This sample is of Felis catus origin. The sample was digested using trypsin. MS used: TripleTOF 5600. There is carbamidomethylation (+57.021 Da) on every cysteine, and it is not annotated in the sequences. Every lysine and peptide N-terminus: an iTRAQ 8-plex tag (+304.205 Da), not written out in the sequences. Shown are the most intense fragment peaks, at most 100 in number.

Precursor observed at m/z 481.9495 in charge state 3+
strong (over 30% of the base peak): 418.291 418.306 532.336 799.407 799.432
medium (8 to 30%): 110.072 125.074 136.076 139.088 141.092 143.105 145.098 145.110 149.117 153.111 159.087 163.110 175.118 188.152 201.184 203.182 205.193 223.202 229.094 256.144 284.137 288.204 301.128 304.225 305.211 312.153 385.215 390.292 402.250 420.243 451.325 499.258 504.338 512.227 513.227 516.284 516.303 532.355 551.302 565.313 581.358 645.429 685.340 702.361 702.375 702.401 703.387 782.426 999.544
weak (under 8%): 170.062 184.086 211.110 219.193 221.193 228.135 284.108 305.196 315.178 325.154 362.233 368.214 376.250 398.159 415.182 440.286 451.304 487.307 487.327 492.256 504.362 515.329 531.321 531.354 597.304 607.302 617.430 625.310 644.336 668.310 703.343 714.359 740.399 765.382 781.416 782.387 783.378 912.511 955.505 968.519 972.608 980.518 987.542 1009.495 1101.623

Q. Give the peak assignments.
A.
mz,ion
175.118,y1
288.204,y2
402.250,y3
516.284,y4
702.375,y5
799.432,y6
912.511,y7
418.291,b1
532.336,b2
645.429,b3
385.215,y3-NH3
499.258,y4-NH3
685.340,y5-NH3
782.387,y6-NH3
504.338,a2
617.430,a3
512.227,internal PWNN
625.310,internal PWNNI
305.211,intact tag

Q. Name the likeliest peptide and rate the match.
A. LNIPWNNIR
Chance of being right: 99%

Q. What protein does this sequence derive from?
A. L-aminoadipate-semialdehyde dehydrogenase-phosphopantetheinyl transferase (AASDHPPT, A0ABI7XSC1), residues 75 to 83.

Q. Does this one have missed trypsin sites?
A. There are none.